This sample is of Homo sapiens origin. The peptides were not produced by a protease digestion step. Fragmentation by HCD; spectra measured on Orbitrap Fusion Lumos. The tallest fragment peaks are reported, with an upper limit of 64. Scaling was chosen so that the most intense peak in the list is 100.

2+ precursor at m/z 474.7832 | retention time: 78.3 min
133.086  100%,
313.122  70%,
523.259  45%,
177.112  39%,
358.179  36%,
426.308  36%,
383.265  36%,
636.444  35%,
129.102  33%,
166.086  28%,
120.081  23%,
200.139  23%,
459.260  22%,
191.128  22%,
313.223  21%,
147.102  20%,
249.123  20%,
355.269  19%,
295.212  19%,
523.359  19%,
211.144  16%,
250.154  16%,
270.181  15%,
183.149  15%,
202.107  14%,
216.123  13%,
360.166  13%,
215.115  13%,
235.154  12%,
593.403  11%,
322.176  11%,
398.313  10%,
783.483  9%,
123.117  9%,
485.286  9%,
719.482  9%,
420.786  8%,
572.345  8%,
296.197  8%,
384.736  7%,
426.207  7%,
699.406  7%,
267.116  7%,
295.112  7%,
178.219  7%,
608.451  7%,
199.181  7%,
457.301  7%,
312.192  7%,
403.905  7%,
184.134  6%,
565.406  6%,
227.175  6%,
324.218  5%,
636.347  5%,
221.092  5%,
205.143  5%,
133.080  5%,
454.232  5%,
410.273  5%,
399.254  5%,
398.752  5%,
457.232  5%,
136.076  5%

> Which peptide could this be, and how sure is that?
AKILPIM[+15.9949]F
Match probability: 99%

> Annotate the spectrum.
y1 166.09, y2 313.12, y3 426.21, y4 523.26, y5 636.35, b2 200.14, b3 313.22, b4 426.31, b5 523.36, b6 636.44, b7 783.48, y2-CH4SO 249.12, y2-H2O 295.11, y4-CH4SO 459.26, y5-CH4SO 572.35, b3-H2O 295.21, b3-NH3 296.20, b4-NH3^2 205.14, b7-CH4SO 719.48, a4 398.31, a6 608.45, int KIL 355.27, int PIM[+15.9949] 358.18, F immonium 120.08

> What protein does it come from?
Serine/threonine-protein phosphatase 2A 56 kDa regulatory subunit gamma isoform (PPP2R5C, Q13362), residues 364 to 371.

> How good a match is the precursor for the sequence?
The theoretical value, m/z 474.7830, yields a relative error of +0.5 ppm.

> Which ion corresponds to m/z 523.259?
m/z 523.259 is labelled y4, which refers to the last 4 residues (PIMF), charge 1+.